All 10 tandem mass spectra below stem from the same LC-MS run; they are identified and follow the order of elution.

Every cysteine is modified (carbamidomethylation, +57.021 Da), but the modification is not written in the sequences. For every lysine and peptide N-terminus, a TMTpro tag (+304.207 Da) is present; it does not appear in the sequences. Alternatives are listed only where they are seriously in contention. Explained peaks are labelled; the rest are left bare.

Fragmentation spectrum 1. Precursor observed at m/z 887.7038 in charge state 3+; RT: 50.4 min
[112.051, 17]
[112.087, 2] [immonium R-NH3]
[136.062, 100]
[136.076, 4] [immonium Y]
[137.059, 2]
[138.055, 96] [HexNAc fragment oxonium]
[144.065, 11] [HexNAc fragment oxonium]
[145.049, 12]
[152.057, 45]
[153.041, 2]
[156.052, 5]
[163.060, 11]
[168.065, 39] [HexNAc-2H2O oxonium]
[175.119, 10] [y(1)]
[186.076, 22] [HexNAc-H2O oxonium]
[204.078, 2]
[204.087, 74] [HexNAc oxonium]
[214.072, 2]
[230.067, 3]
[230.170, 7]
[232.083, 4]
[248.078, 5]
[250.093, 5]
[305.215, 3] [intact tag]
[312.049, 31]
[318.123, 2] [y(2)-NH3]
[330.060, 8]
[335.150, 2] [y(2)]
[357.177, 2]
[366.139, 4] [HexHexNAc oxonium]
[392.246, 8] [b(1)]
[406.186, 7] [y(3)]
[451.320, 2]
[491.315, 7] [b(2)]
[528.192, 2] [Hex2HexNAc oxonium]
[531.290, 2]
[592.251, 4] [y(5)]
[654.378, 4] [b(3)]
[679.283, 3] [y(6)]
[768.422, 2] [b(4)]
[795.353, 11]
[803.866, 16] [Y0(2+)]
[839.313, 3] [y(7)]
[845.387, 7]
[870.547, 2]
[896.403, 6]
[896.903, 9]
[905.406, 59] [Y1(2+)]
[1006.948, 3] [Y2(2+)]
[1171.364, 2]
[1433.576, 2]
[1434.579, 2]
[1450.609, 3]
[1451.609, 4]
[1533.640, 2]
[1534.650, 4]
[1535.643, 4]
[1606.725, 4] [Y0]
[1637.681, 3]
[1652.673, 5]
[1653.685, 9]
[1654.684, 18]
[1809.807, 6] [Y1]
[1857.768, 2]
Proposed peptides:
  SVYN[Glycan:HexNAc2Hex4]CSGEACR 0.90
Intensity explained: 52%
Bonds covered: 9 of 10
Protein match: Alpha-N-acetylglucosaminidase (NAGLU, P54802)
Precursor neutral mass: 2660.090 Da
Residues the ladder does not order: G7-E8

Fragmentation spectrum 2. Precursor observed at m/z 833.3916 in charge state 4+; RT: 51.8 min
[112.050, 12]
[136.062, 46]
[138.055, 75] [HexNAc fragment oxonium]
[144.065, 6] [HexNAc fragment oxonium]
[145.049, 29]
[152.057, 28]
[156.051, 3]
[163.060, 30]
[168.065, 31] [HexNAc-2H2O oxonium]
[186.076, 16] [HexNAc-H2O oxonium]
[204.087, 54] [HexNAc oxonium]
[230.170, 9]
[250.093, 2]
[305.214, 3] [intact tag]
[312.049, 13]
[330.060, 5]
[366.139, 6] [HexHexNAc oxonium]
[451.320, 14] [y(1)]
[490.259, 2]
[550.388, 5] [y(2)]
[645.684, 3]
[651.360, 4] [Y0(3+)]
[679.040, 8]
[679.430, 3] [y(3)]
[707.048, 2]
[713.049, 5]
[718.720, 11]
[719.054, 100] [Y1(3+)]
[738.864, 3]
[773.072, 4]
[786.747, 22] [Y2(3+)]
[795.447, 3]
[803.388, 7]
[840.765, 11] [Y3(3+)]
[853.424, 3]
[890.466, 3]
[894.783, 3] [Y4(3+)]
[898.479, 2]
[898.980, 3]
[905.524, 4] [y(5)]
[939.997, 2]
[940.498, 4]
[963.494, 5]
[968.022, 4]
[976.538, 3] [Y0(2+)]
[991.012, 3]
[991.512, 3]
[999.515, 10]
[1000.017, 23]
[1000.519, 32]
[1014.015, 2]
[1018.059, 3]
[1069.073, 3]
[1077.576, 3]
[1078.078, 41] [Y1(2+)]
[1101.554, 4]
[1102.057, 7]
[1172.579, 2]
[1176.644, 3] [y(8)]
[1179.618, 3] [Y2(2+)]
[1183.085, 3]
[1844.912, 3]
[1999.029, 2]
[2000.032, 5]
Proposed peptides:
  GN[Glycan:HexNAc2Hex6]GSRPSSPEEVK 0.90
Intensity explained: 53%
Bonds covered: 5 of 12
Protein match: Collagen alpha-1(XIV) chain (COL14A1, Q05707)
Precursor neutral mass: 3329.537 Da
Residues the ladder does not order: G1-R5, P6-S8, P9-E10

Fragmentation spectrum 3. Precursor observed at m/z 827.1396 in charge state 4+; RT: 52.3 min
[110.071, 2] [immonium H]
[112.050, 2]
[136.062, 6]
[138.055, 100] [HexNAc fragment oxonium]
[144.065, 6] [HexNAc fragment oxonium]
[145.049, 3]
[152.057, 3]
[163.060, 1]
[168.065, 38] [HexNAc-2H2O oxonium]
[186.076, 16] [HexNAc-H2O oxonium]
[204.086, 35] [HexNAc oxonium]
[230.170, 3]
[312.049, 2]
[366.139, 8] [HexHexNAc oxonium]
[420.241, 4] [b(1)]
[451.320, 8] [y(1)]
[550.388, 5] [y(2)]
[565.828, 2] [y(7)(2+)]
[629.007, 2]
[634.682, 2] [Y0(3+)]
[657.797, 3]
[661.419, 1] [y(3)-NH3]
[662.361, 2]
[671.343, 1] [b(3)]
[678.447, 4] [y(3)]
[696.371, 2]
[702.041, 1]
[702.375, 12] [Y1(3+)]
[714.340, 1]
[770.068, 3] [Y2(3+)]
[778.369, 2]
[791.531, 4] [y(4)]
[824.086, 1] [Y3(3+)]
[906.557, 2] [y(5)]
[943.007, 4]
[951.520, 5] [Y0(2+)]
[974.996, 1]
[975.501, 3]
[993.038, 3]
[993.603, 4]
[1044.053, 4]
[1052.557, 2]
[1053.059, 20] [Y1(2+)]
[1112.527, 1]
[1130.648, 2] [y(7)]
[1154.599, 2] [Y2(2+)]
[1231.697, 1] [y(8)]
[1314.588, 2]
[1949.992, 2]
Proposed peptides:
  DNHTHSDIQVK carrying about 1404 Da of N-glycan of unsettled composition 0.90
Precursor neutral mass: 3304.529 Da

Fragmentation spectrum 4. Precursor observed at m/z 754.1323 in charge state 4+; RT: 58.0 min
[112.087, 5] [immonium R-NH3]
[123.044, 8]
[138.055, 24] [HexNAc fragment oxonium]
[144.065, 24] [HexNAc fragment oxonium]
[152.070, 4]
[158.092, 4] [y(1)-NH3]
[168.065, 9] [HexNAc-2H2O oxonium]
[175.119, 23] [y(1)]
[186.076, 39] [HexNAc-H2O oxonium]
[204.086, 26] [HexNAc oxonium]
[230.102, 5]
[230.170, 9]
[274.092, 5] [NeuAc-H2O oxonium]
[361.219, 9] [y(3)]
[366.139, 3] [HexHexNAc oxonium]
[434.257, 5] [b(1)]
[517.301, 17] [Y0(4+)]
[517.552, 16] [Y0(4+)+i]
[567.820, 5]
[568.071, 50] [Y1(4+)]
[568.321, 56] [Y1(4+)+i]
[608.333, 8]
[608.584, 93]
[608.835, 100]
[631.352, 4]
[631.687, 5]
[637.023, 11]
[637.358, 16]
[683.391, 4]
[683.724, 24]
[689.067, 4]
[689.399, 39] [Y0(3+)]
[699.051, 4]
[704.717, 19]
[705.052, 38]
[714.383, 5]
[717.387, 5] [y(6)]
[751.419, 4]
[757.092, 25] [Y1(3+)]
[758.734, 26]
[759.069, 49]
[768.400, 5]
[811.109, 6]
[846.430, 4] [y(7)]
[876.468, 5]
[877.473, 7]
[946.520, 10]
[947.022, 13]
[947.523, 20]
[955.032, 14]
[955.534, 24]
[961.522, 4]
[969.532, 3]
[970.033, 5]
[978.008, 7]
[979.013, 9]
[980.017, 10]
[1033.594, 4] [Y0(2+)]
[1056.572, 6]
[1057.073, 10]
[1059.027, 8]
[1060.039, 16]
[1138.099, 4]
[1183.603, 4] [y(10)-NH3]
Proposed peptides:
  EKPTREVQEVSR + O-linked sugar of composition HexNAc1Hex1NeuAc2 (+947.323 Da) (site open) 0.90
Precursor neutral mass: 3012.500 Da

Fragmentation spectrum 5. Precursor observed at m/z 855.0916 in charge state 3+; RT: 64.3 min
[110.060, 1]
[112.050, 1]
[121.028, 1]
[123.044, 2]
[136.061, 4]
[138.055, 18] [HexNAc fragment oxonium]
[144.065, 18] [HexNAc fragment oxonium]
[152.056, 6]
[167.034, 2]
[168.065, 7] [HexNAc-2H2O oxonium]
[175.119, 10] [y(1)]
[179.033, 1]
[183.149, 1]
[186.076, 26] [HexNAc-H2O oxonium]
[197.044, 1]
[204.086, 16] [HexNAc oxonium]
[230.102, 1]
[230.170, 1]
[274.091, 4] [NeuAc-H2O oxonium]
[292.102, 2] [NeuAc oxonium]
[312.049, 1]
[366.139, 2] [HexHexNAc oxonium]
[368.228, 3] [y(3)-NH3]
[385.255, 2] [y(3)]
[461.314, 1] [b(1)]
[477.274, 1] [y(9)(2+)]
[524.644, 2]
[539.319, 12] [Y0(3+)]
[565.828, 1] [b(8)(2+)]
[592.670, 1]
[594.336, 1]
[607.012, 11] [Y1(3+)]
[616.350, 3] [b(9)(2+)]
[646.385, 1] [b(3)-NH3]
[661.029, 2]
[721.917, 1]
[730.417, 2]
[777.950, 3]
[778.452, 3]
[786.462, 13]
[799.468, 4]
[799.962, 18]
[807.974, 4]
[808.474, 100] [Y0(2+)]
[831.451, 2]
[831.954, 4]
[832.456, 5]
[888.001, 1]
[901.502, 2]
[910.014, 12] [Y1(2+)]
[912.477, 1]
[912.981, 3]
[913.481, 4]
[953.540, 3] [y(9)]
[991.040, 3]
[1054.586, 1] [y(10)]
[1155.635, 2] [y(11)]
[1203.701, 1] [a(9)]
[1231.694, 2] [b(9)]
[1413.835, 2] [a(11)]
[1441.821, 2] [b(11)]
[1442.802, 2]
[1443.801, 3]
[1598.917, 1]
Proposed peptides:
  RTTPPTTATPIR, carrying O-linked sugar of composition HexNAc1Hex1NeuAc2 (+947.323 Da) at an undetermined site 0.90
Precursor neutral mass: 2562.253 Da

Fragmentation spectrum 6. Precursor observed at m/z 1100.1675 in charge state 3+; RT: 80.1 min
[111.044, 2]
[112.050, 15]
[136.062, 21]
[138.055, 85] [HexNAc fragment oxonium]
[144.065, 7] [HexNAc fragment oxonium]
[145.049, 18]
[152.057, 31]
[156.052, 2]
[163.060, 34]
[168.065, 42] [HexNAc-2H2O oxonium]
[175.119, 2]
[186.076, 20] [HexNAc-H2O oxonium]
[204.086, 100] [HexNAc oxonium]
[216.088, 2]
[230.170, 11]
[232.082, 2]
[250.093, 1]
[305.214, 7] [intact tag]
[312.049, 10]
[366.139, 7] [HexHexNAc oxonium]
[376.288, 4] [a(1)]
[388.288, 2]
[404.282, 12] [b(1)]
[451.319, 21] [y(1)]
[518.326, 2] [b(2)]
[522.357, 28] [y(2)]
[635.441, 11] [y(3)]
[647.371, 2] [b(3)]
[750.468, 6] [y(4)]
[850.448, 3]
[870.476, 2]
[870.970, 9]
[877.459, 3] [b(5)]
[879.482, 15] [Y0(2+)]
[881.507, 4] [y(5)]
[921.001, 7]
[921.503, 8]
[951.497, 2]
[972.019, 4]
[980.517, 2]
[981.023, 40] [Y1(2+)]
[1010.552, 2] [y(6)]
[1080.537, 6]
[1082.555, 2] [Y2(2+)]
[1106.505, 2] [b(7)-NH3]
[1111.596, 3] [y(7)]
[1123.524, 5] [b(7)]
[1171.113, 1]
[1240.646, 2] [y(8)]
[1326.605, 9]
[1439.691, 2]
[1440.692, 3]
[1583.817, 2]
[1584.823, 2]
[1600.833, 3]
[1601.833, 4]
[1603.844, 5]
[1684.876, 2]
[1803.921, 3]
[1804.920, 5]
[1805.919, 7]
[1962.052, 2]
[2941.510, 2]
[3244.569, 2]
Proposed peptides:
  VN[Glycan:HexNAc2Hex7]ETEMDIAK 0.90
Intensity explained: 64%
Bonds covered: 9 of 9
Protein match: Protein CREG1 (CREG1, O75629)
Precursor neutral mass: 3297.481 Da
Residues the ladder does not order: none

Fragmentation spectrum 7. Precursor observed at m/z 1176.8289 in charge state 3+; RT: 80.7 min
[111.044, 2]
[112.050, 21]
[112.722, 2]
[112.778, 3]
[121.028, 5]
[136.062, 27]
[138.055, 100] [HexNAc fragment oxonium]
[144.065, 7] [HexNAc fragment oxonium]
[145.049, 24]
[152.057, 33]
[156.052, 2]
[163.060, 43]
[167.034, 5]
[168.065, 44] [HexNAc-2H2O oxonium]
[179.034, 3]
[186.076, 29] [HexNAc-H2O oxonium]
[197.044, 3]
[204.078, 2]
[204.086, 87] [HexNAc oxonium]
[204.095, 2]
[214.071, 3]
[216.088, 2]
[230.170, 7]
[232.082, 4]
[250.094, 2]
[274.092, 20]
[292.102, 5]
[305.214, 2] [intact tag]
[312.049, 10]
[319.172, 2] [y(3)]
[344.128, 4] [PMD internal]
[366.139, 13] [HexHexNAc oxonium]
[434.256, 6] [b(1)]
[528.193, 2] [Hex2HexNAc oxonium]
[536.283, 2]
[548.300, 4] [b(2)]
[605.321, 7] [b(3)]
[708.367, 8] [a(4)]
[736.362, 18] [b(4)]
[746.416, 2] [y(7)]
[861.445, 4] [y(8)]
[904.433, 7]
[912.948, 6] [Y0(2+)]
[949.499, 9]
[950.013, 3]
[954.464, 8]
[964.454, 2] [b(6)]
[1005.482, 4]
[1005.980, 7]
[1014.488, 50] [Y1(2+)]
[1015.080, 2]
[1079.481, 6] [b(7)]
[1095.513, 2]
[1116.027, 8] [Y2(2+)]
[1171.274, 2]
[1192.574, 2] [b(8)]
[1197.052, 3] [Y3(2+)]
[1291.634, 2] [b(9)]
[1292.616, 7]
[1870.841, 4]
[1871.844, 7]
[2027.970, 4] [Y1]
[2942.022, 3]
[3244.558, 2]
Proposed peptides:
  ENGMPMDIVNTSGR carrying about 1703 Da of N-glycan of unsettled composition, taking the precursor as the M+1 isotope peak 0.90
Precursor neutral mass: 3527.465 Da

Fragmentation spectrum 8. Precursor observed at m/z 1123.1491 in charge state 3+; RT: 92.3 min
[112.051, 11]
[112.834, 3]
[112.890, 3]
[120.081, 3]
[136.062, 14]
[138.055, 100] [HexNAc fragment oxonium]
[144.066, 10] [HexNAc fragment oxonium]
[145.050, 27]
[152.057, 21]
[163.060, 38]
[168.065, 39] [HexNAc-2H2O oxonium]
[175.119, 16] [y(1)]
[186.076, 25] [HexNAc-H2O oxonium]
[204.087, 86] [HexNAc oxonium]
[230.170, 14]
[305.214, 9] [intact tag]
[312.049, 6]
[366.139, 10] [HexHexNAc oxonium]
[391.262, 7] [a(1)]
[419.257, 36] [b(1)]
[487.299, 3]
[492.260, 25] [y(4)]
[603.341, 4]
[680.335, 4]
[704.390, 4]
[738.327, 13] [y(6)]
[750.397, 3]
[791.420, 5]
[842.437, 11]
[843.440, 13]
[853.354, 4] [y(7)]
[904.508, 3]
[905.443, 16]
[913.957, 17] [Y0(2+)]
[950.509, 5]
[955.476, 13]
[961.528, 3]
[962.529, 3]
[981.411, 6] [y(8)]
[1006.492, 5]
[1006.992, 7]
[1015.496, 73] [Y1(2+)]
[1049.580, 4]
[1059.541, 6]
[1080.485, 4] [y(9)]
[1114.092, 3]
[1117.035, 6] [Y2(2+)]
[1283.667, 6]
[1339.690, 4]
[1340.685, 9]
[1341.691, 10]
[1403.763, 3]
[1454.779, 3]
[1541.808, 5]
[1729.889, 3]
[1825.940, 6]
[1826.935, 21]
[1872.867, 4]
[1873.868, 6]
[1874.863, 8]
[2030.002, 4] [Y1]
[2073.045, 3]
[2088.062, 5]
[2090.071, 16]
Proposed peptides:
  N[Glycan:HexNAc2Hex7]QSLVQDMDSMVR 0.90
Intensity explained: 57%
Bonds covered: 7 of 12
Protein match: Putative phospholipase B-like 2 (PLBD2, Q8NHP8)
Precursor neutral mass: 3366.425 Da
Residues the ladder does not order: Q2-L4, M8-D9, S10-V12

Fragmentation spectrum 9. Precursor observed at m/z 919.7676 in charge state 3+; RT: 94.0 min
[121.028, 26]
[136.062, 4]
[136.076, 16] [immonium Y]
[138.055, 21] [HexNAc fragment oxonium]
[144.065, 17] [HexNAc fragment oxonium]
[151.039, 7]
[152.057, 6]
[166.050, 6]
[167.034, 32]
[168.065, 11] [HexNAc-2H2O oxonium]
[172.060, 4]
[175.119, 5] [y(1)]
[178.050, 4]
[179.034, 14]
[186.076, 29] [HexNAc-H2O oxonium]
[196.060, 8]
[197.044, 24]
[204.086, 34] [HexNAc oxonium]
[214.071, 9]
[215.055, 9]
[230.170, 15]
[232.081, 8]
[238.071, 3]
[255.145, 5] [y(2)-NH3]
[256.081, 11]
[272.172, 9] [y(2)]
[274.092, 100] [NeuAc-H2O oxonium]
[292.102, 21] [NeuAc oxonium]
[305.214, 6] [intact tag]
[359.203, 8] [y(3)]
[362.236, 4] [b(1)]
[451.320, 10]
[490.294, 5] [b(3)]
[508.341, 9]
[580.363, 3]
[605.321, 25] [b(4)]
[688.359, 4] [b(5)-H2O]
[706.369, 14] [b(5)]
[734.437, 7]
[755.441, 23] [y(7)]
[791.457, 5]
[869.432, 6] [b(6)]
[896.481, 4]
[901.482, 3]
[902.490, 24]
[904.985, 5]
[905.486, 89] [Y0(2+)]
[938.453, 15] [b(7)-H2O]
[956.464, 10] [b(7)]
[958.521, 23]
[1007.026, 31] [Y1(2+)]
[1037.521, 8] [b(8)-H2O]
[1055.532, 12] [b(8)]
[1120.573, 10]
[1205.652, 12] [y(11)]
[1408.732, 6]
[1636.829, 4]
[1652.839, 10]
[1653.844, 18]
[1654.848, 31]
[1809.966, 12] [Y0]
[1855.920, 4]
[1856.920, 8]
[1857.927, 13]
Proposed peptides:
  GGADTYSVPSVLSPR + O-linked sugar of composition HexNAc1Hex1NeuAc2 (+947.323 Da) (site open) 0.90
Precursor neutral mass: 2756.281 Da

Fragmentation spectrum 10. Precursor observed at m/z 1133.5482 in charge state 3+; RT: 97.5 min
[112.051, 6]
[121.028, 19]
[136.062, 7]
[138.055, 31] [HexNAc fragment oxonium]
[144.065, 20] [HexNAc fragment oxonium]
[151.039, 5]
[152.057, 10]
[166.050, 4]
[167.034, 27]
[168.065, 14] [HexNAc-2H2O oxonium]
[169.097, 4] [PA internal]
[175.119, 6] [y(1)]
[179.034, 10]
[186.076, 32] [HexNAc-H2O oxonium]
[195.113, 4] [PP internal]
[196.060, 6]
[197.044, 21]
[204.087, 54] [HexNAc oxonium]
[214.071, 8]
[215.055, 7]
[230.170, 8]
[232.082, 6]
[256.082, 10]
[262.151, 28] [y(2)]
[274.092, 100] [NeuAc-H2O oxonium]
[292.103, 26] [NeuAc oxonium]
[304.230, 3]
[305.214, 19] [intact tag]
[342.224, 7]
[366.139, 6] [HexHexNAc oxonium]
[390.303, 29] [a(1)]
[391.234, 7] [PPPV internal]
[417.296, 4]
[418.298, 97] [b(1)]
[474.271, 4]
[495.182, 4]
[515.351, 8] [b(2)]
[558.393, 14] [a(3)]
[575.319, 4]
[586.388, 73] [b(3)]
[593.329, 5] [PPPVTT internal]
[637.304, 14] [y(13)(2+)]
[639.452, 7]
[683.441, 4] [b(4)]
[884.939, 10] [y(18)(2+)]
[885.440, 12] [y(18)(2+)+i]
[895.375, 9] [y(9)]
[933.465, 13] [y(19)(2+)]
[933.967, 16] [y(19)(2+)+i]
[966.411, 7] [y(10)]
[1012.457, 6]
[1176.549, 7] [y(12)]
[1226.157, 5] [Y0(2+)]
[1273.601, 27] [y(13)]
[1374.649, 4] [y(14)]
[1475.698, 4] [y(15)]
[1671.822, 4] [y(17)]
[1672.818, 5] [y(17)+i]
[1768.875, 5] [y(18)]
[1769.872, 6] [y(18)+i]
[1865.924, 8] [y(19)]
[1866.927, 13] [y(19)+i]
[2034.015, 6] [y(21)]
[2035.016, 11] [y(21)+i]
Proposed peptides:
  LPAPPPVTTPPLAGGSSTEDSR, carrying O-linked sugar of composition HexNAc1Hex1NeuAc2 (+947.323 Da) at an undetermined site 0.90
Precursor neutral mass: 3397.623 Da

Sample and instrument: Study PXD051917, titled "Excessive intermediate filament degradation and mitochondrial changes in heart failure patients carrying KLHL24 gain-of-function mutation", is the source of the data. Sample from Homo sapiens. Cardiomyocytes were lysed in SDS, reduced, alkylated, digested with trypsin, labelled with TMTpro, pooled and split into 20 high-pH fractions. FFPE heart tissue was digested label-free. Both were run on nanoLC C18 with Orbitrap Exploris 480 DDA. The digesting enzyme was trypsin. The mass spectrometer used was Orbitrap Exploris 480, with HCD as the fragmentation method.